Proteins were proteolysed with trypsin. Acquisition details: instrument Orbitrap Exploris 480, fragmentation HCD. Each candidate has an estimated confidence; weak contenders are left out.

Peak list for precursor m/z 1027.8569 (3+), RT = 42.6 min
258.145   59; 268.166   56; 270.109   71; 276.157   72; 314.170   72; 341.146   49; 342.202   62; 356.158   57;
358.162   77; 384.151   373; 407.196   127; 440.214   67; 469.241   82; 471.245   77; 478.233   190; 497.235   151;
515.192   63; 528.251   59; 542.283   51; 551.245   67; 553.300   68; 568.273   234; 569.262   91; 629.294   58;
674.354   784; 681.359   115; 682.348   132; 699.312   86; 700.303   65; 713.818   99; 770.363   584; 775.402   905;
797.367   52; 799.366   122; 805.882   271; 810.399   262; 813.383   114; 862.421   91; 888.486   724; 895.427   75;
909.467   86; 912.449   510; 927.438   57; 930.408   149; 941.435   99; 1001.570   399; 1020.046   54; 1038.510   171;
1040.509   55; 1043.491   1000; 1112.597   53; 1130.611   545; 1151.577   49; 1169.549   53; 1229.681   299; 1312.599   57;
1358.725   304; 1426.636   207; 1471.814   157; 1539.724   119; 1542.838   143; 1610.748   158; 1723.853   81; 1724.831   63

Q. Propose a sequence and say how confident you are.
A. LPENVEMVMPGDNIAIEVELITPVAMEK
Confidence: 0.98

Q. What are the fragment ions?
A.
y_2 276.157
y_3 407.196
y_4 478.233
y_6 674.354
y_7 775.402
y_8 888.486
y_9 1001.570
y_10 1130.611
y_11 1229.681
y_12 1358.725
y_13 1471.814
y_14 1542.838
y_19++ 1020.046
b_5 553.300
b_6 682.348
b_7 813.383
b_8 912.449
b_9 1043.491
b_12 1312.599
b_13 1426.636
b_14 1539.724
b_15 1610.748
b_16 1723.853
y_2-H2O 258.145
y_10-H2O 1112.597
b_8-NH3 895.427
internal PVA 268.166
internal PGD 270.109
internal AIE 314.170
internal PEN 341.146
internal IEV 342.202
internal EVE 358.162
internal PGDN 384.151
internal PENV 440.214
internal IEVE 471.245
internal PGDNI 497.235
internal PVAME 528.251
internal PGDNIA 568.273

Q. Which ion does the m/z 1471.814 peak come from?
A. The peak at m/z 1471.814 belongs to y_13, i.e. the last 13 residues (IEVELITPVAMEK), charge 1+.

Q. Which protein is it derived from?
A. Elongation factor Tu 2 (tuf2, Q1D776), residues 346 to 373 (other genes whose proteins hold it: 1).

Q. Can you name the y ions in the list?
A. y2, y3, y4, y6, y7, y8, y9, y10, y11, y12, y13, y14 and y19.